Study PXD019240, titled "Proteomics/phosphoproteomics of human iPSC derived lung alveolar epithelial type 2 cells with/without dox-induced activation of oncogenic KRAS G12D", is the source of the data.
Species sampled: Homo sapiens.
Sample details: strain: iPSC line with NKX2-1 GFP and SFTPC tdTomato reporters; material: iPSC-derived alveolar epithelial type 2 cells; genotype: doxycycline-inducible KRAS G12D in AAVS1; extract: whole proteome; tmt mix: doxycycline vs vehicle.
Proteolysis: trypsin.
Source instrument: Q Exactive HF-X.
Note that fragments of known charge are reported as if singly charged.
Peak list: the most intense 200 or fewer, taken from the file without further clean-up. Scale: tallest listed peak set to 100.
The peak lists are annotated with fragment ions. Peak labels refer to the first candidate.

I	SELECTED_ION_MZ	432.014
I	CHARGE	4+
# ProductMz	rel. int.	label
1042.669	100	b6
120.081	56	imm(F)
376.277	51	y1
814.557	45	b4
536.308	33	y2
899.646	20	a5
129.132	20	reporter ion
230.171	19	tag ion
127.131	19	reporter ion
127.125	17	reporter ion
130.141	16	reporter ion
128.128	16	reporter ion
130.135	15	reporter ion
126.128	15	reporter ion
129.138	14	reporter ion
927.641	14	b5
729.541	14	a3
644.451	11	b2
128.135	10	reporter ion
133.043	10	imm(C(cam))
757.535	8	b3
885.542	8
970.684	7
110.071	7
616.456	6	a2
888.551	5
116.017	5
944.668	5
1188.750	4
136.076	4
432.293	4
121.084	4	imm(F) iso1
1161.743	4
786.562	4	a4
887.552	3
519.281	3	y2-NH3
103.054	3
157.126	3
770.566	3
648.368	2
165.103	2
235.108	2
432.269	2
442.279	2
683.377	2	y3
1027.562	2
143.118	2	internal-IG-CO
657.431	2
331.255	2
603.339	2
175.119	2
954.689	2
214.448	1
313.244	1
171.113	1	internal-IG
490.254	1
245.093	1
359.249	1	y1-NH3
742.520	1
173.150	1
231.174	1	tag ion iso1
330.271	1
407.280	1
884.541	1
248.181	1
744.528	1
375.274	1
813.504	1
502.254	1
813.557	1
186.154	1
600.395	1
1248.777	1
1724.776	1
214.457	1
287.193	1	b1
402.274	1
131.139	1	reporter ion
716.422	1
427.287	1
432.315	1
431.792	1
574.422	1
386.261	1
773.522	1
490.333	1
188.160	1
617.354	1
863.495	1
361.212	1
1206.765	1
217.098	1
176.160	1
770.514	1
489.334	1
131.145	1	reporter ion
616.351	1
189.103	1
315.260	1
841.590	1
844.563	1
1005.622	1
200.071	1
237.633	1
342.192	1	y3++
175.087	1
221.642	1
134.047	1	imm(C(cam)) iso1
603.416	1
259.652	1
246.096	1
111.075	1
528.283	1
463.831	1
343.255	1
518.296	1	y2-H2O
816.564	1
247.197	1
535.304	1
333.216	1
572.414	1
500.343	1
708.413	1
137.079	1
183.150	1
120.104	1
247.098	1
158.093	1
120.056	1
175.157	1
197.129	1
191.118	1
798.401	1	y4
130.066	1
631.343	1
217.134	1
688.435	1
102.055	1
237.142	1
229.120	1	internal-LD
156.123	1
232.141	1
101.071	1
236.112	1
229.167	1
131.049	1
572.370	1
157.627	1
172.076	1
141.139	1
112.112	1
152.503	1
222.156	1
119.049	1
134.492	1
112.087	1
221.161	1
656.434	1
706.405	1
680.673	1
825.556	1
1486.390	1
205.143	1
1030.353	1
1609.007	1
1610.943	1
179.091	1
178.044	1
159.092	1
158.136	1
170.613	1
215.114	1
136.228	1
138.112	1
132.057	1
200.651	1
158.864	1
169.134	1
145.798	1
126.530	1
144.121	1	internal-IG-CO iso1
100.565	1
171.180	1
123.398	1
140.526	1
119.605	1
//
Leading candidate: [TMT6plex]-GK[TMT6plex]IGLDFC[Carbamidomethyl]K[TMT6plex] (confidence 99%)
PTMs: a TMT 6/10/11-plex tag on the N-terminus, a TMT 6/10/11-plex tag on K2, carbamidomethylation on C8 and a TMT 6/10/11-plex tag on K9; Calculated monoisotopic mass: 1724.0263 Da; Matched intensity: 79%; Cleavages seen: 8 of 8; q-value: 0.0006; Order not fixed by the main ion series: none